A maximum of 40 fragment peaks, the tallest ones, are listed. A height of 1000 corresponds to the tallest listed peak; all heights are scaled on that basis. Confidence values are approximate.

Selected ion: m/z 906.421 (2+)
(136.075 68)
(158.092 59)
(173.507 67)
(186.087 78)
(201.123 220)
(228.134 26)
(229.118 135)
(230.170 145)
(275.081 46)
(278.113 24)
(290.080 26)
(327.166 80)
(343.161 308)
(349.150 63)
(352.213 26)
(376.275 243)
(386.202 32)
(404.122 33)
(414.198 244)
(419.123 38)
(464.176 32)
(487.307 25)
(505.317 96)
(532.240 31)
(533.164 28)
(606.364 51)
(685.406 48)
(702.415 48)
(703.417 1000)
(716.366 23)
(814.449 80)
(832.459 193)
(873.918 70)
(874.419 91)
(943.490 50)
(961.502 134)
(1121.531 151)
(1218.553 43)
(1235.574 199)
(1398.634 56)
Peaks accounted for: y1+ (376.275), y2+ (505.317), y3+ (606.364), y4+ (703.417), y5+ (832.459), y6+ (961.502), y7+ (1121.531), y8+ (1235.574), y9+ (1398.634), b2+ (229.118), b3+ (343.161), b4+ (414.198), y2-H2O+ (487.307), y4-H2O+ (685.406), y5-H2O+ (814.449), y6-H2O+ (943.490), y8-NH3+ (1218.553), a2+ (201.123), a4+ (386.202), int. NA-CO (158.092), int. NA (186.087), int. IN (228.134), int. NC[Carbamidomethyl] (275.081), int. YN (278.113), int. C[Carbamidomethyl]E (290.080), int. NAY (349.150), int. NC[Carbamidomethyl]E (404.122), int. C[Carbamidomethyl]EE (419.123), int. NC[Carbamidomethyl]EE (533.164), immonium Y (136.075), intact tag (230.170)
Match: DINAYNC[Carbamidomethyl]EEPTEK[TMT6plex]
Assignment confidence: firm, 99%
Molecular formula: C73[13C]4H119N18[15N]O29S
Intensity explained: 89%
Bonds covered: 11 of 12
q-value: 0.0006
Protein's organism: Homo sapiens
Neutral mass: 1810.827 Da
Order not shown by the fragments: D1-I2

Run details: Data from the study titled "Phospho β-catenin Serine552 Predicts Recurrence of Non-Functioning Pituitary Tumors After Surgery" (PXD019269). Origin (species): Homo sapiens. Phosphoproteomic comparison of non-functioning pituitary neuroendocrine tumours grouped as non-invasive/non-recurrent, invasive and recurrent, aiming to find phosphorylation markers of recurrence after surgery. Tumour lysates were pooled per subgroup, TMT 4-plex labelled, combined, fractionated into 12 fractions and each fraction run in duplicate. Sample conditions: material: pituitary tumour tissue; clinical group: non-functioning pituitary tumour; extract: TiO2 phosphopeptide enrichment; tmt channels: non-invasive/non-recurrent (126), invasive (127, 129), recurrent (130); fraction: bRPLC fraction 12. enzyme=trypsin. Instrument used: LTQ Orbitrap. Fragmentation used: HCD.